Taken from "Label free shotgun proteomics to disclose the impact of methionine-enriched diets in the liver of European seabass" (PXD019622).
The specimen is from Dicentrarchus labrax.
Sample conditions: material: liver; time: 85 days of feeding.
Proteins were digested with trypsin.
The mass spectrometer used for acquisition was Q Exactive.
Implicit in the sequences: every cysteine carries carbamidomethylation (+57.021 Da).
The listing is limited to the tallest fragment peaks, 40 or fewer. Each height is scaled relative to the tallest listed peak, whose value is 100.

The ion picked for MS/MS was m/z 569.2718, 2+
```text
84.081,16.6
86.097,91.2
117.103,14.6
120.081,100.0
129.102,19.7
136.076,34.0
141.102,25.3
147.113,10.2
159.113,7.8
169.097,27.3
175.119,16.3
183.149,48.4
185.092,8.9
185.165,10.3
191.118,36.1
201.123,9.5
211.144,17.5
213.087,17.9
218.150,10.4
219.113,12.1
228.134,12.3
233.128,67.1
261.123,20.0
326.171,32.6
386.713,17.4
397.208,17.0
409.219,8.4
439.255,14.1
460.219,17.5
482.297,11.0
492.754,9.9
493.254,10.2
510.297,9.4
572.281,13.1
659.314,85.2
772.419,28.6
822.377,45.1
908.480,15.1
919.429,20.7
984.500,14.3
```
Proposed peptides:
1) FAPYSYFSR (very strong, 99%)
PTMs: none
Precursor error: -0.0 ppm
Matched intensity: 39%
Cleavages seen: 6 of 8
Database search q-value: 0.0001
Marked peaks:
```text
84.081,16.6 unknown
86.097,91.2 unknown
117.103,14.6 unknown
120.081,100.0 Imm-F
129.102,19.7 unknown
136.076,34.0 Imm-Y
141.102,25.3 unknown
147.113,10.2 unknown
159.113,7.8 unknown
169.097,27.3 unknown
175.119,16.3 y1
183.149,48.4 unknown
185.092,8.9 unknown
185.165,10.3 unknown
191.118,36.1 a2
201.123,9.5 unknown
211.144,17.5 unknown
213.087,17.9 unknown
218.150,10.4 unknown
219.113,12.1 b2
228.134,12.3 unknown
233.128,67.1 unknown
261.123,20.0 unknown
326.171,32.6 unknown
386.713,17.4 unknown
397.208,17.0 unknown
409.219,8.4 y3
439.255,14.1 unknown
460.219,17.5 y7 2+
482.297,11.0 unknown
492.754,9.9 unknown
493.254,10.2 unknown
510.297,9.4 unknown
572.281,13.1 y4
659.314,85.2 y5
772.419,28.6 unknown
822.377,45.1 y6
908.480,15.1 unknown
919.429,20.7 y7
984.500,14.3 unknown
```